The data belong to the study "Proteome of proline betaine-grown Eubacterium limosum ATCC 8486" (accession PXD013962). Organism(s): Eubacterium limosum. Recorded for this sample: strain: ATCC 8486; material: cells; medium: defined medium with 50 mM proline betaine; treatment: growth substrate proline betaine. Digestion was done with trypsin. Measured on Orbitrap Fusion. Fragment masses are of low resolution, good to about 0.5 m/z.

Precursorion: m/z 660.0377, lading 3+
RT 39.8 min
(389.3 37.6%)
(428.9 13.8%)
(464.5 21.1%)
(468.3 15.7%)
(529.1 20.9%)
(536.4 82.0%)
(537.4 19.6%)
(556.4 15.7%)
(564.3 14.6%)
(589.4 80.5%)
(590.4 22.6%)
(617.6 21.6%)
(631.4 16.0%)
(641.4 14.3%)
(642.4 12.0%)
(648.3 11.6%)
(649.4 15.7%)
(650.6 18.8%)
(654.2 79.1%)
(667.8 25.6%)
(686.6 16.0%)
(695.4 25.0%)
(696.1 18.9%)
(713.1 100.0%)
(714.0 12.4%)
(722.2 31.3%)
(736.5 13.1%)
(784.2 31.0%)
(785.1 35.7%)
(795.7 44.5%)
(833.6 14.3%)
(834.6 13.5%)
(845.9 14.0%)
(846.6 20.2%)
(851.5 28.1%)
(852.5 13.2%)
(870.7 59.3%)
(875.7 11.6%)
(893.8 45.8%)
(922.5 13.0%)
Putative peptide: PIAPPIPGLAEADSIFTLR
Assignment confidence: fairly high
Other candidates: none
Chemical formula: C92H148N22O26
Intensity explained: 69%
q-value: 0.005
Fragment annotation: y3 = 389.3; b9++ = 428.9; b10++ = 464.5; b11++ = 529.1; y4 = 536.4; y4 isotope = 537.4; b12++ = 564.3; b6 = 589.4; b6 isotope = 590.4; y5-H2O = 631.4; y5 = 649.4; prec-H2O+++ = 654.2; b7 or y13-H2O++ = 686.6; y13++ = 695.4; b15-H2O++ = 713.1; b15++ = 722.2; y6 = 736.5; b16++ = 795.7; b17++ = 845.9; y7 = 851.5; y7 isotope = 852.5; b18-H2O++ = 893.8; y8 = 922.5